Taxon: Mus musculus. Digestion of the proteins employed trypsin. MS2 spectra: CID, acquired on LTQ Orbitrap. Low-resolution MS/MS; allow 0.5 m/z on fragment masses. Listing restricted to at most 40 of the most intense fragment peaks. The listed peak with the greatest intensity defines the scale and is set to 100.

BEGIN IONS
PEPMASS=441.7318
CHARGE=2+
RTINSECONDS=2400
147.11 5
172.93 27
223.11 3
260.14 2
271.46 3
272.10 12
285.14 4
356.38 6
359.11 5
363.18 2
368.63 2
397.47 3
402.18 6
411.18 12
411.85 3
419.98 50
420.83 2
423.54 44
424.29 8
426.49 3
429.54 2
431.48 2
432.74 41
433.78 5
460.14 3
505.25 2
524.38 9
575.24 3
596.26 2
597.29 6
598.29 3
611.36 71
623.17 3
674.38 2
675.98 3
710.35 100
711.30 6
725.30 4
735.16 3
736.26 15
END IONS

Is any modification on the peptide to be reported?
Yes, the peptide carries carbamylation on the N-terminus.

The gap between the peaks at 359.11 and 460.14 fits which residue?
Measured gap 101.03 versus residue mass 101.05: a match to threonine (T).

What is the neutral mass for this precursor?
881.449 Da, the result of (m/z minus 1.00728) times 2.

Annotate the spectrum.
147.11 y1, 260.14 y2, 524.38 y4, 611.36 y5, 710.35 y6, 172.93 b1, 272.10 b2, 359.11 b3, 460.14 b4, 623.17 b5, 736.26 b6, 432.74 p-H2O++, 711.30 y6 iso1

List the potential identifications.
(carb)-EVSTYIK
Certainty: 0.85
Other possibilities: something else (0.15)

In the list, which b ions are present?
b1, b2, b3, b4, b5 and b6.

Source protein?
Elongation factor 1-alpha 1 (Eef1a1, P10126), residues 173 to 179.